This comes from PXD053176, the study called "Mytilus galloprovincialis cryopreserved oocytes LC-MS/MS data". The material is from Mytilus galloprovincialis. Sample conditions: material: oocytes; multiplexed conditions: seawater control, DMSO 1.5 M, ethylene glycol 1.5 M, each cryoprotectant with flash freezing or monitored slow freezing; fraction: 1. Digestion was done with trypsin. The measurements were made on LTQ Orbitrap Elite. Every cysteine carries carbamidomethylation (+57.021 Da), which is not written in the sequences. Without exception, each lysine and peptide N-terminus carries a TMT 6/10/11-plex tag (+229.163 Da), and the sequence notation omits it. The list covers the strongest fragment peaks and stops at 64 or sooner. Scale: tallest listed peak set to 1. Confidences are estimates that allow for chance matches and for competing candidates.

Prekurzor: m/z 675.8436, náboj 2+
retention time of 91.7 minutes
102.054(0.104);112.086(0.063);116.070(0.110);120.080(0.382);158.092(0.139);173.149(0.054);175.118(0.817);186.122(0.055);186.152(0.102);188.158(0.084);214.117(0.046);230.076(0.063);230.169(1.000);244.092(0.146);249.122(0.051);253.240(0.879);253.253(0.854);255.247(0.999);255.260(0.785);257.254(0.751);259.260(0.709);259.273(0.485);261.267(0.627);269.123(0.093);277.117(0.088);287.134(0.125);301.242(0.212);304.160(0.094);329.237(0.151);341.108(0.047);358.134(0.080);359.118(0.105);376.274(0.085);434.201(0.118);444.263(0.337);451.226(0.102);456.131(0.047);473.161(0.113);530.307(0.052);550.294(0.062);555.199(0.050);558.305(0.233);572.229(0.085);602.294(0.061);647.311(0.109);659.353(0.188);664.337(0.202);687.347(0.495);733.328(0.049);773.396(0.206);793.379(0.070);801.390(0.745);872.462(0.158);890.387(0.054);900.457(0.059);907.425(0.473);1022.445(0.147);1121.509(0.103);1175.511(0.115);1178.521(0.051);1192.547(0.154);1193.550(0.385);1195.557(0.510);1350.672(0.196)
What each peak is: [(102.054, "Imm-E"), (112.086, "Imm-R-NH3"), (120.080, "Imm-F"), (158.092, "y1-NH3"), (175.118, "y1"), (230.169, "cleaved tag"), (287.134, "y2-NH3"), (301.242, "a1"), (304.160, "y2"), (329.237, "b1"), (341.108, "int. DNE-H2O"), (358.134, "int. NEN"), (359.118, "int. DNE"), (434.201, "y3-NH3"), (444.263, "b2"), (451.226, "y3"), (473.161, "int. DNEN"), (530.307, "a3"), (550.294, "y4"), (558.305, "b3"), (647.311, "y5-NH3"), (659.353, "a4"), (664.337, "y5"), (687.347, "b4"), (773.396, "a5"), (793.379, "y6"), (801.390, "b5"), (872.462, "a6"), (890.387, "y7-NH3"), (900.457, "b6"), (907.425, "y7"), (1022.445, "y8"), (1350.672, "parent")]
Possible peptides:
1) VDNENVFER (prob. 99%)
Mods: only the fixed ones
Formula: C55[13C]4H92N15[15N]O20
Theoretical neutral mass: 1349.6778 Da
Error: -3.8 ppm
Explained intensity: 46%
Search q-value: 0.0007
Precursor neutral mass: 1349.673 Da